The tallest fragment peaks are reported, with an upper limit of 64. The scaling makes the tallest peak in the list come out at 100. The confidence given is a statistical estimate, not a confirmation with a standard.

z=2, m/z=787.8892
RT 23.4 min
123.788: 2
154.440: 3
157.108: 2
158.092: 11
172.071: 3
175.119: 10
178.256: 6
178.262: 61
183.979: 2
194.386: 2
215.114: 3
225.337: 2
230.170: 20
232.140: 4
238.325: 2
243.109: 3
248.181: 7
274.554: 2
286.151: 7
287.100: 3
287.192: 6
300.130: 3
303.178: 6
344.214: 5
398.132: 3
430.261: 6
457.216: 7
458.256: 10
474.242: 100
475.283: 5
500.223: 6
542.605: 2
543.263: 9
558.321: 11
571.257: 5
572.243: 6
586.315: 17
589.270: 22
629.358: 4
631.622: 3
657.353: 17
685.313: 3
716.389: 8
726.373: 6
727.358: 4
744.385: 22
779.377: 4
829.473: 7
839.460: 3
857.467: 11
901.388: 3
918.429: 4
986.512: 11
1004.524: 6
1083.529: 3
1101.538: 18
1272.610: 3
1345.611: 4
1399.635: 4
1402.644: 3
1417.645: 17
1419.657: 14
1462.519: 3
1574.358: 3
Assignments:
  175.119 y1 +R
  232.140 y2 +G
  303.178 y3 +A
  474.242 y5 +GN
  589.270 y6 +N[Deamidated]
  918.429 y9 +SLE
  287.192 b1 +[TMT6plex]-G
  344.214 b2 +G
  458.256 b3 +N
  586.315 b4 +Q
  657.353 b5 +A
  744.385 b6 +S
  857.467 b7 +L
  986.512 b8 +E
  1101.538 b9 +N[Deamidated]
  1272.610 b11 +GN
  157.108 y1-H2O
  158.092 y1-NH3
  215.114 y2-NH3
  286.151 y3-NH3
  457.216 y5-NH3
  572.243 y6-NH3
  726.373 b6-H2O
  727.358 b6-NH3
  839.460 b7-H2O
  1083.529 b9-H2O
  430.261 a3
  558.321 a4
  629.358 a5
  716.389 a6
  829.473 a7
  779.377 prec-NH3++
  172.071 int GN
  243.109 int NQ
  287.100 int N[Deamidated]GN
  300.130 int GNQ
  230.170 tag ion
Matches:
* [TMT6plex]-GGNQASLEN[Deamidated]GNAGR	confident, 99%
Modified residues: a TMT 6/10/11-plex tag on the N-terminus and deamidation on N9
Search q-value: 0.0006
Observed mass: 1573.764 Da

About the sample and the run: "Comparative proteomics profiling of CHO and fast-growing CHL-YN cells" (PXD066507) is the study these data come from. Sample organism: Cricetulus griseus. Recorded for this sample: tmt channels: CHO-K1-IgG cells, CHL-YN-IgG cells, lung tissue (triplicates); fraction: 12. Enzymatic digestion was performed using trypsin. Fragmentation: HCD; instrument: Orbitrap Fusion Lumos.